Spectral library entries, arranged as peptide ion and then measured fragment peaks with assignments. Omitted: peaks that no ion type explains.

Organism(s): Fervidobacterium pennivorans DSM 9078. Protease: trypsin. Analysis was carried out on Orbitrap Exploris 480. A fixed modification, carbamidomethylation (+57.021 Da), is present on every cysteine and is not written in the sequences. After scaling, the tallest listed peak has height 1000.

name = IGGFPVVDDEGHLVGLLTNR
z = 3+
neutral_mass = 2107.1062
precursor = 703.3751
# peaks
120.081: 1000 = imm F; 143.118: 131 = a2; 169.133: 375 = internal PV-CO; 171.113: 323 = b2; 175.119: 170 = y1; 185.164: 147 = internal LV-CO;
187.144: 85 = internal LT-CO; 197.128: 349 = internal PV; 199.144: 93 = internal VV; 199.179: 145 = internal LL-CO; 213.160: 95 = internal LV; 215.139: 388 = internal LT;
227.175: 99 = internal LL; 228.134: 505 = b3; 296.196: 129 = internal PVV; 314.172: 99 = internal VVD; 390.207: 84 = y3; 503.294: 107 = y4;
673.399: 454 = y6; 719.872: 93 = y13²⁺; 720.377: 100 = y13²⁺+i; 769.395: 386 = y14²⁺; 772.466: 394 = y7; 867.461: 628 = y16²⁺;
885.557: 207 = y8; 1022.606: 113 = y9; 1079.631: 165 = y10; 1323.687: 95 = y12; 1438.732: 166 = y13
$$$$
Estimated probability: 99%